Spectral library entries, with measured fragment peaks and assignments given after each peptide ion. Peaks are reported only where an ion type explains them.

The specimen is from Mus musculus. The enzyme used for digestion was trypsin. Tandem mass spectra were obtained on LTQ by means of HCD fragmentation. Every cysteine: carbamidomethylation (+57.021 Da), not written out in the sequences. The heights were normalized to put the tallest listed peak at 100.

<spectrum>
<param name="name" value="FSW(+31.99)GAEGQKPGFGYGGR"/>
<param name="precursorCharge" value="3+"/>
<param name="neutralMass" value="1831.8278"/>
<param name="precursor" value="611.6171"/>
<mass_to_charge>136.075 155.081 159.091 175.118 186.087 201.087 207.112 217.097 235.107 258.108 276.097 289.161 297.119 302.149 306.107 315.129 345.119 347.135 363.129 405.697 425.178 434.166 435.167 452.224 469.745 509.246 510.197 562.285 617.800 618.304 626.806 656.313 662.324 682.327 690.835 713.334 791.357 793.364 799.869 800.371 810.387 834.379 834.881 843.385 843.887 938.483 1066.541 1123.564 1252.605 1380.658</mass_to_charge>
<intensity>7 2 1 3 4 2 20 4 8 3 4 4 3 2 3 4 2 3 4 6 2 2 4 3 6 11 2 8 3 3 7 5 5 1 14 12 5 3 4 6 100 2 3 8 10 10 2 6 3 1</intensity>
<label>"immonium Y" "int(PG)" "immonium W" "y1+" "int(GQ)" "int(AE)" "a2+" "b2-H2O+" "b2+" "int(GAE)" "int(W(+31.99)G)" "y3+" "int(EGQ-H2O)" "int(PGF)" "int(SW(+31.99))" "int(EGQ)" "int(SW(+31.99)G-H2O)" "int(W(+31.99)GA)" "int(SW(+31.99)G)" "y8++" "a3+" "int(SW(+31.99)GA)" "b3-H2O+" "y4+" "y9++" "y5+" "b4+" "y11++" "y12-H2O++" "y12-H2O++ M+1" "y12++" "y6+" "y13++" "y14-NH3++" "y14++" "y7+" "y15-NH3++" "y8-NH3+" "y15++" "y15++ M+1" "y8+" "y16-H2O++" "y16-H2O++ M+1" "y16++" "y16++ M+1" "y9+" "y10+" "y11+" "y12+" "y14+"</label>
</spectrum>
Est. probability: 90%